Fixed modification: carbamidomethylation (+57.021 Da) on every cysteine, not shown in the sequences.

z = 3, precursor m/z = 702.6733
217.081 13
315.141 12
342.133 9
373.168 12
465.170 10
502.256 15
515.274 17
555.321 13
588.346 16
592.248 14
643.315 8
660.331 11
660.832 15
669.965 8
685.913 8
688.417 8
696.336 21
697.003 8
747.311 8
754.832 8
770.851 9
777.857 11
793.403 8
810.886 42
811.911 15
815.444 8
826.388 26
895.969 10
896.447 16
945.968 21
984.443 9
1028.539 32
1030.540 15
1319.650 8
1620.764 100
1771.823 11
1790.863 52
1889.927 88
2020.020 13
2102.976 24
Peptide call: SEVGIWDYQPDEVVEKGR, probability 90%
Formula: C93H140N24O32
Bond coverage: 7 of 17
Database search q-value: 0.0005
Protein's organism: Escherichia coli
Neutral mass: 2104.998 Da
Cleavage: one end was not made by the enzyme
Residues the ladder does not order: S1-E2, W6-D7, Y8-Q9, P10-V13, V14-R18
Fragment ions:
217.081 13 b2
315.141 12 ?
342.133 9 ?
373.168 12 b4
465.170 10 ?
502.256 15 ?
515.274 17 ?
555.321 13 ?
588.346 16 y5
592.248 14 ?
643.315 8 ?
660.331 11 y11++
660.832 15 y11++ 13C
669.965 8 ?
685.913 8 ?
688.417 8 ?
696.336 21 ?
697.003 8 p-NH3+++
747.311 8 ?
754.832 8 ?
770.851 9 ?
777.857 11 ?
793.403 8 ?
810.886 42 y13++
811.911 15 ?
815.444 8 ?
826.388 26 ?
895.969 10 ?
896.447 16 ?
945.968 21 ?
984.443 9 ?
1028.539 32 y9
1030.540 15 ?
1319.650 8 y11
1620.764 100 y13
1771.823 11 ?
1790.863 52 y15
1889.927 88 y16
2020.020 13 ?
2102.976 24 ?

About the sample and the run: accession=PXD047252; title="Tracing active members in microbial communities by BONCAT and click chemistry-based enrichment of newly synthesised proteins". Organisms in this study: Saccharomyces cerevisiae and Escherichia coli str. K-12 substr. W3110. Conditions of this sample: extract: newly synthesised protein eluate (amino acid-blocked streptavidin beads). Enzyme used for proteolysis: trypsin. The peptides were measured on Bruker Daltonics timsTOF series.